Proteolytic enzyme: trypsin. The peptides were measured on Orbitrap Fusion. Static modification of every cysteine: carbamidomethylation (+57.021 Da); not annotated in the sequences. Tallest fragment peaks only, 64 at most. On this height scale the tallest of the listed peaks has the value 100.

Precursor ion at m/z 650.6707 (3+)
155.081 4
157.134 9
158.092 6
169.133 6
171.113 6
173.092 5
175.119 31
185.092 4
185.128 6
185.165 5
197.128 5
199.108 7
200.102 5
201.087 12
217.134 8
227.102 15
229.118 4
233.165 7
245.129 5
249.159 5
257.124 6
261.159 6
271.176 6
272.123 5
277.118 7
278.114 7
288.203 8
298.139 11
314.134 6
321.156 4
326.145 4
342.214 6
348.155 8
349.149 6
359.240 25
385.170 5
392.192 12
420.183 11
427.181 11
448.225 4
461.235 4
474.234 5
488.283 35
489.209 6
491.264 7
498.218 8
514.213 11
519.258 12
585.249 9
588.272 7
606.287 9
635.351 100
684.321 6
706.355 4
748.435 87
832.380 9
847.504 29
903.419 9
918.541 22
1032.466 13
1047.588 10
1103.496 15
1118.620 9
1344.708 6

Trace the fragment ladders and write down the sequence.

In neutral form, the 3+ precursor at m/z 650.6707 has a mass of 1948.990 Da.

From a start of water plus a proton (19.018), the y ions read from the C-terminal end:
y1 175.119: +156.101 = R
y2 288.203: +113.084 = L/I
y3 359.240: +71.037 = A
y4 488.283: +129.043 = E
y5 635.351: +147.068 = F
y6 748.435: +113.084 = L/I
y7 847.504: +99.069 = V
y8 918.541: +71.037 = A
y9 1047.588: +129.047 = E
y10 1118.620: +71.032 = A
y12 1344.708: +226.088 = maybe E + P; order not shown
Last y ion to MH+: 605.29 = residues not identified by this step

Beginning at a proton (1.007), read the b ions from the N-terminus:
b ion 200.102: +199.095 = maybe A + Q; order not shown
b ion 257.124: +57.022 = G
b ion 420.183: +163.059 = Y
b ion 519.258: +99.075 = V
b ion 606.287: +87.029 = S
b ion 832.380: +226.093 = maybe E + P; order not shown
b ion 903.419: +71.039 = A
b ion 1032.466: +129.047 = E
b ion 1103.496: +71.030 = A

Reading, N- to C-terminus: <199.095>GYVS<226.093>AEAVLFEALR (unresolved stretches are given as masses). L is written for L/I.

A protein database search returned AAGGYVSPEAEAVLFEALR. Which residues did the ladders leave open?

199.095 Da is AAG, whose residues add up to 199.096.
226.093 Da is PE, whose residues add up to 226.095.
Total: 1948.989 Da calculated, 1948.990 Da from the precursor.

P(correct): 99%
Identified fragments:
175.119 y1+
288.203 y2+
359.240 y3+
488.283 y4+
635.351 y5+
748.435 y6+
847.504 y7+
918.541 y8+
1047.588 y9+
1118.620 y10+
1344.708 y12+
200.102 b3+
257.124 b4+
420.183 b5+
519.258 b6+
606.287 b7+
832.380 b9+
903.419 b10+
1032.466 b11+
1103.496 b12+
158.092 y1-NH3+
271.176 y2-NH3+
342.214 y3-NH3+
588.272 b7-H2O+
392.192 a5+
491.264 a6+
157.134 int AL-CO
171.113 int AV
173.092 int EA-CO
185.092 int SP
185.128 int AL
199.108 int PE-CO
201.087 int EA
227.102 int PE
233.165 int LF-CO
261.159 int LF
272.123 int AEA
277.118 int FE
278.114 int GGY
298.139 int PEA
314.134 int SPE
348.155 int FEA
349.149 int AGGY
385.170 int SPEA
427.181 int PEAE
498.218 int PEAEA